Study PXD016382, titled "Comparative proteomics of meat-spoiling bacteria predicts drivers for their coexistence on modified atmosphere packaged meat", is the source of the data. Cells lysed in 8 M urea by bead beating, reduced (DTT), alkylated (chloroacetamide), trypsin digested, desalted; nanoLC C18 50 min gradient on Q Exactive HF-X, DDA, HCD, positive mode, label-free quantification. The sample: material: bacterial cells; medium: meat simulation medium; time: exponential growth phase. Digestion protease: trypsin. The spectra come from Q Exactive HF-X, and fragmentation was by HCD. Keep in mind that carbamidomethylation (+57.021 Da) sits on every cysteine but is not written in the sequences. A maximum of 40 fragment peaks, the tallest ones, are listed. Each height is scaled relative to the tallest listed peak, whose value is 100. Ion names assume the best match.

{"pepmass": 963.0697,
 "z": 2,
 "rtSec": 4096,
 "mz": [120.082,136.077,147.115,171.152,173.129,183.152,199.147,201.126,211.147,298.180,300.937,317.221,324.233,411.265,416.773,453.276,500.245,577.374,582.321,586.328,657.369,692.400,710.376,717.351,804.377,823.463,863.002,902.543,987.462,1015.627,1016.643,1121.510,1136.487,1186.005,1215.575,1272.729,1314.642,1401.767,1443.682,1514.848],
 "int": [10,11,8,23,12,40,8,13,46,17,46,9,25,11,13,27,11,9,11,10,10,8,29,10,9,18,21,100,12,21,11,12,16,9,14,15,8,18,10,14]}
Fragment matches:
- 147.12: y1 +K
- 317.22: y3 +AV
- 577.37: y5 +FL
- 692.40: y6 +D
- 902.54: y8 +PI
- 1015.63: y9 +I
- 1272.73: y11 +EQ
- 1401.77: y12 +E
- 1514.85: y13 +L
- 863.00: y15++ +PI
- 201.13: b2 +SI
- 298.18: b3 +P
- 411.27: b4 +I
- 173.13: a2
- 324.23: int. IPI
- 453.28: int. PILE
- 582.32: int. PILEE
- 586.33: int. PIDFL
- 657.37: int. PIDFLA
- 710.38: int. PILEEQ
- 120.08: imm(F)
Rank 1: SIPILEEQIPIDFLAVK (99%)
Calculated mass: 1924.0921 Da
Share of listed intensity explained: 55%
Backbone bonds with an ion: 11 of 16
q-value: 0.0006
Protein's organism: Carnobacterium maltaromaticum
Stretches of unproven order: S1-I2, E7-Q8, P10-I11, F13-L14, A15-V16